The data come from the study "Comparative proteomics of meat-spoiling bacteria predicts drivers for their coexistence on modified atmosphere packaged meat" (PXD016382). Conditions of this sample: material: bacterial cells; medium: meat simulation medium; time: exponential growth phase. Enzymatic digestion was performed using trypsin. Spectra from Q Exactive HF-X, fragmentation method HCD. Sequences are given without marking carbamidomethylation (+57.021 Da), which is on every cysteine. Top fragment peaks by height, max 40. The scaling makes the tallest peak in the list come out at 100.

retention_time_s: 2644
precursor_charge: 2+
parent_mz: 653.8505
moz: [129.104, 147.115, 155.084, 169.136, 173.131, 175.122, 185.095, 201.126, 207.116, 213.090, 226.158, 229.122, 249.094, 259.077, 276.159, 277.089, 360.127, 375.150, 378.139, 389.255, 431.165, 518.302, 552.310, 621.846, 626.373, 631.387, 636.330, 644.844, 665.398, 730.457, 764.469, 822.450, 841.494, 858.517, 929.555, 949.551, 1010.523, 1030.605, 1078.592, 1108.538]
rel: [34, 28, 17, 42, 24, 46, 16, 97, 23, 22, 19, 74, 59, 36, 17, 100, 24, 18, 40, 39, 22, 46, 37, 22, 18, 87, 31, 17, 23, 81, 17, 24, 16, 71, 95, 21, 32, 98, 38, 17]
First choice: M(+15.99)ETAQVLETIR
Estimated confidence: 90%
Molecular formula: C54H95N15O20S; Error: +20.3 ppm; Bonds covered: 8 of 10; From protein: UPF0210 protein BTBSAS_10170 (BTBSAS_10170, A0A1D2KX52); Species: Brochothrix thermosphacta; Observed mass: 1305.686 Da
Marked peaks: y1 (175.12), y3 (389.26), y4 (518.30), y5 (631.39), y6 (730.46), y7 (858.52), y8 (929.56), y9 (1030.61), b2 (277.09), b3 (378.14), y7-NH3 (841.49), b2-CH4SO (213.09), b2-H2O (259.08), b3-H2O (360.13), b4-H2O (431.17), a2 (249.09), parent-CH4SO 2+ (621.85), parent-H2O 2+ (644.84)
Another precursor seems to contribute: VEEGQVIYIEK/2 at m/z 653.86, with y1 (147.12), b2 (229.12), y2 (276.16), y4 (552.31), y5 (665.40), y6 (764.47), y8 (949.55), y9 (1078.59)